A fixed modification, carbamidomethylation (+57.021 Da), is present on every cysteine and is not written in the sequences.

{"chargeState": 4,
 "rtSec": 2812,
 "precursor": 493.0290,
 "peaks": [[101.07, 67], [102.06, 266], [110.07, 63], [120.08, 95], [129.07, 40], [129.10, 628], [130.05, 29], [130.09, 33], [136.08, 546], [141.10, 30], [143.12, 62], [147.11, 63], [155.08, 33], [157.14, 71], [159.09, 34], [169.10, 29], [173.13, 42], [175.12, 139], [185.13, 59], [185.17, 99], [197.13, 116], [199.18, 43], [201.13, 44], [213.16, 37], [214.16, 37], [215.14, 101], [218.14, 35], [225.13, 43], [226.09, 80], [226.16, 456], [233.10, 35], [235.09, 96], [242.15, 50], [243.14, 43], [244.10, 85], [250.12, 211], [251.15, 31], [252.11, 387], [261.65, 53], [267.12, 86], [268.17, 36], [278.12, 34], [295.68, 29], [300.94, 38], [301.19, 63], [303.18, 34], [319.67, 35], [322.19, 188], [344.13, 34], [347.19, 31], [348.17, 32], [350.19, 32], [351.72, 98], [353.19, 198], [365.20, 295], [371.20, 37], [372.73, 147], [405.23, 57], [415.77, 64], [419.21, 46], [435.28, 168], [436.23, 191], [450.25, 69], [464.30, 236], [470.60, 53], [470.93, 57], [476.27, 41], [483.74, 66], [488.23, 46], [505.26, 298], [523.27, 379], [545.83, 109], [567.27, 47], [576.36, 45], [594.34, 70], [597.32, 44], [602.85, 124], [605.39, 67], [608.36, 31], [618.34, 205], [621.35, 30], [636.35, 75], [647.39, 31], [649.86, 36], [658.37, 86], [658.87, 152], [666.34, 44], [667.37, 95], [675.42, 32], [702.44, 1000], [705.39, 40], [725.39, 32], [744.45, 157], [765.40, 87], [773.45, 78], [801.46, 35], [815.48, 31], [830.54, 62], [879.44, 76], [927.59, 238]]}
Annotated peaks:
175.12	y1+
322.19	y2+
435.28	y3+
218.14	y3++
605.39	y5+
702.44	y6+
351.72	y6++
830.54	y7+
415.77	y7++
927.59	y8+
464.30	y8++
545.83	y9++
602.85	y10++
667.37	y11++
252.11	b2+
365.20	b3+
436.23	b4+
523.27	b5+
636.35	b6+
765.40	b7+
879.44	b8+
594.34	y10-NH3++
658.37	y11-H2O++
658.87	y11-NH3++
235.09	b2-NH3+
347.19	b3-H2O+
348.17	b3-NH3+
419.21	b4-NH3+
505.26	b5-H2O+
618.34	b6-H2O+
608.36	a6+
155.08	internal-PG
157.14	internal-IA-CO
173.13	internal-SI-CO
185.13	internal-IA
201.13	internal-SI
215.14	internal-IE-CO
225.13	internal-IE-H2O
226.09	internal-EN-H2O
226.16	internal-PK
243.14	internal-IE
244.10	internal-EN
250.12	internal-NY-CO
251.15	internal-HI
268.17	internal-PGI
278.12	internal-NY
102.06	immonium E
110.07	immonium H
120.08	immonium F
136.08	immonium Y
Rank 1: NHIASIENYPKPGIIFR 0.99
Chemical formula: C91H141N25O24
Precursor error: +14.6 ppm
Share of listed intensity explained: 70%
Protein match: Adenine phosphoribosyltransferase (apt, A0A1D2L5C2)
Residues: 8-24
Protein's organism: Brochothrix thermosphacta
Precursor neutral mass: 1968.087 Da
Order not fixed by the main ion series: N1-H2, G13-I14

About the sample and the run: Experimental condition: material: bacterial cells; medium: meat simulation medium; time: exponential growth phase. Digestion protease: trypsin. Setup: Q Exactive HF-X, HCD.